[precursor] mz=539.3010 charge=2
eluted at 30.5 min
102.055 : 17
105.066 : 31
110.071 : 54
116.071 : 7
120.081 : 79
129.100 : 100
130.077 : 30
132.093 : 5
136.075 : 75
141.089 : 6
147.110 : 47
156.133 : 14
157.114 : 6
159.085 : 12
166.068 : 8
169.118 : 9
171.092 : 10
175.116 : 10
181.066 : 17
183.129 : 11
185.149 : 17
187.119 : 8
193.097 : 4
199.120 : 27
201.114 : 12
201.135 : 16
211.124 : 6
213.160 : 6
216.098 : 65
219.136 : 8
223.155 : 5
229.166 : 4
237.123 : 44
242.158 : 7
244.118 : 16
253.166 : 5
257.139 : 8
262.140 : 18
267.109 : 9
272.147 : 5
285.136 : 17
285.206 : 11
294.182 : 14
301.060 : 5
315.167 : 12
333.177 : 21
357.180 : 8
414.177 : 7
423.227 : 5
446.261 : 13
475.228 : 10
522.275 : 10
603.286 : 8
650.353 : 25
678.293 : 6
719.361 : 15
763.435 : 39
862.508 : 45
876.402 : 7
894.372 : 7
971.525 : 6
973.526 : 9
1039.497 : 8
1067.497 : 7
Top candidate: SQVLLNEFK
Est. probability: 99%
PTMs: none | Theoretical neutral mass: 1076.5866 Da | Precursor error: +0.8 ppm | Explained intensity: 32% | Bond coverage: 6 of 8 | Neutral mass: 1076.587 Da | Order not fixed by the main ion series: S1-Q2, L5-N6
Fragment annotation:
ion	m/z
y1	147.110
y2	294.182
y3	423.227
y5	650.353
y6	763.435
y7	862.508
b2	216.098
b3	315.167
y8-NH3	973.526
internal-LNE	357.180
immonium E	102.055
immonium F	120.081

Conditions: The peptides come from proteins digested with trypsin.